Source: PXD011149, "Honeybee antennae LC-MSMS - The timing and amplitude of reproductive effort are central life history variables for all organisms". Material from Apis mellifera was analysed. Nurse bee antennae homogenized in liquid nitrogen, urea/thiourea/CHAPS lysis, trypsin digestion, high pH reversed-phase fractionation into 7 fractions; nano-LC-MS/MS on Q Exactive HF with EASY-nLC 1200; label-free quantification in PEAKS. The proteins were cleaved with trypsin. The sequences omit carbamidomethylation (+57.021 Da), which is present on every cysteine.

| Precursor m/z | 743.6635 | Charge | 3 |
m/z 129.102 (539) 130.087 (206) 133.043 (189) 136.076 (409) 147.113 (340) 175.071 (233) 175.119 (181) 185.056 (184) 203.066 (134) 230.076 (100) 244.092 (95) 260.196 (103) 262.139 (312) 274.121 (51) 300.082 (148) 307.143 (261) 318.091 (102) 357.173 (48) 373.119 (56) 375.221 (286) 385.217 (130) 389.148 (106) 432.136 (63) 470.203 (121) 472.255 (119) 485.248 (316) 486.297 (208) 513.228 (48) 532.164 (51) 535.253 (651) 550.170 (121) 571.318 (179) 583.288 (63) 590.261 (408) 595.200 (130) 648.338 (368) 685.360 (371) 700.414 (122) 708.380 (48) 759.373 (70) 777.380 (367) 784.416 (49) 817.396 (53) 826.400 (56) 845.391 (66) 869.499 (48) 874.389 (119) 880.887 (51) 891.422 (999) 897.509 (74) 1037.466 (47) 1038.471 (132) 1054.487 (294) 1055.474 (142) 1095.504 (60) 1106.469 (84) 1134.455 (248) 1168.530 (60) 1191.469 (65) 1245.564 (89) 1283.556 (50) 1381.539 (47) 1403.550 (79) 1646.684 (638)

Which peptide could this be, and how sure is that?
RLDSVNCCEGPDKDIYCK (99%)

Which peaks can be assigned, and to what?
129.102	y1-H2O
130.087	y1-NH3
133.043	C(cam) immonium
136.076	Y immonium
147.113	y1
307.143	y2
385.217	b3
470.203	y3
472.255	b4
571.318	b5
583.288	y4
685.360	b6
817.396	a7
826.400	y6
845.391	b7
1095.504	y9
1106.469	a9
1134.455	b9
1191.469	b10
1403.550	b12
1646.684	b14